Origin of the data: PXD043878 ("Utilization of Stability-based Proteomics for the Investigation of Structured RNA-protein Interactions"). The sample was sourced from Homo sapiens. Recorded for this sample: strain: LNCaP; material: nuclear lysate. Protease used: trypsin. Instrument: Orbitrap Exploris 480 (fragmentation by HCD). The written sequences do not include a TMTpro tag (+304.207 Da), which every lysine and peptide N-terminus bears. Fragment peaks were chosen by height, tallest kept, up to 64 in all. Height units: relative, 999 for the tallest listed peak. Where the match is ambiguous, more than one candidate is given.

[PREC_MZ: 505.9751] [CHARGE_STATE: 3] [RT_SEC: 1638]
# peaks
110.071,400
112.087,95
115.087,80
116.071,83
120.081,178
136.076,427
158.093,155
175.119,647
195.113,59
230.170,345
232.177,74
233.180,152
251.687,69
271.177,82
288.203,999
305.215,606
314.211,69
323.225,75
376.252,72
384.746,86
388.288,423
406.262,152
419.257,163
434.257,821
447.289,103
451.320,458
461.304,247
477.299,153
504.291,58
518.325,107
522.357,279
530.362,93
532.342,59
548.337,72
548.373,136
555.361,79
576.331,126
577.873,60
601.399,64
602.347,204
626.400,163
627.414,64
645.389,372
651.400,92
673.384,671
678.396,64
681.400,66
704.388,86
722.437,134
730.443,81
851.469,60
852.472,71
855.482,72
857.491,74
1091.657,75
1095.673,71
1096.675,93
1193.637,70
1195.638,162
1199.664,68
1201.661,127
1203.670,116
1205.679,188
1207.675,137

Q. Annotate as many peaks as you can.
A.
ion	m/z
y1+	175.119
y2+	288.203
b1+	419.257
b2+	518.325
y1-NH3+	158.093
y2-NH3+	271.177
b4-H2O+	1095.673
b4-NH3+	1096.675
immonium R-NH3	112.087
immonium Y	136.076
whole tag	305.215

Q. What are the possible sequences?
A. NVYKDLR (prob. 0.98)

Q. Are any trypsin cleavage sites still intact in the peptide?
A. n = 1; after K4.